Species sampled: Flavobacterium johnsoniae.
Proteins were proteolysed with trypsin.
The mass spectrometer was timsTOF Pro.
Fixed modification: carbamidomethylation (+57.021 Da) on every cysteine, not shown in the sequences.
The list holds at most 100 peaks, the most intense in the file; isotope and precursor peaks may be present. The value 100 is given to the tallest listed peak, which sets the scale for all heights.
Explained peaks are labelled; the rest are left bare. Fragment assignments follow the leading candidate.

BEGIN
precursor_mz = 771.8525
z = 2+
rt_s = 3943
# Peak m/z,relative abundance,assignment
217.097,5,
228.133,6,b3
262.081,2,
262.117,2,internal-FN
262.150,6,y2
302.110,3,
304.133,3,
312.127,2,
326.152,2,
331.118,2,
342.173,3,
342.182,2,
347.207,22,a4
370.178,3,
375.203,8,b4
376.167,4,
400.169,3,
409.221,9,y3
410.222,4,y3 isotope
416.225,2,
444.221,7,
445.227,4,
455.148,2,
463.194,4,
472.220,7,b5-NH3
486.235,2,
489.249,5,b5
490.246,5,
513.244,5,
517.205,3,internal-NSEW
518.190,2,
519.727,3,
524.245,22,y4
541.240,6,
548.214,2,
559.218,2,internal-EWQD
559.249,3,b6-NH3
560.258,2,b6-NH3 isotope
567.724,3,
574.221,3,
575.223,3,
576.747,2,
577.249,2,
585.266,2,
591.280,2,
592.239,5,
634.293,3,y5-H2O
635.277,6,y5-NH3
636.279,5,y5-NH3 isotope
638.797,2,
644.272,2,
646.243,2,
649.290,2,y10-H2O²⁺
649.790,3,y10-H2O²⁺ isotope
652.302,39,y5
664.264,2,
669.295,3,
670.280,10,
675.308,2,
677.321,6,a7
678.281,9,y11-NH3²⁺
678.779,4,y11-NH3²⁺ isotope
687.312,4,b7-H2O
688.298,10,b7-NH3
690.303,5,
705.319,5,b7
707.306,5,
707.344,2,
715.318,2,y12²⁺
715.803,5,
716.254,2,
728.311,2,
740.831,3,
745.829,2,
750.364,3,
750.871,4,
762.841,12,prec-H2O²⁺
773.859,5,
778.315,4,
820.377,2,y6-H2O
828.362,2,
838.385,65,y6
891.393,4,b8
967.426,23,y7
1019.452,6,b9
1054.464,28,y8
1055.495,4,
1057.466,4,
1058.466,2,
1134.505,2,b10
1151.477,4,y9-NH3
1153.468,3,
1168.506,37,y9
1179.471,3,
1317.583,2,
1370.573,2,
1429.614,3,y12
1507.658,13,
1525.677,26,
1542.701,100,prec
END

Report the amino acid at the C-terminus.
Arginine (R).

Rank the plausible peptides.
LGGFNSEWQDFSR
How sure: 99%

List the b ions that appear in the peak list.
b3, b4, b5, b7, b8, b9 and b10.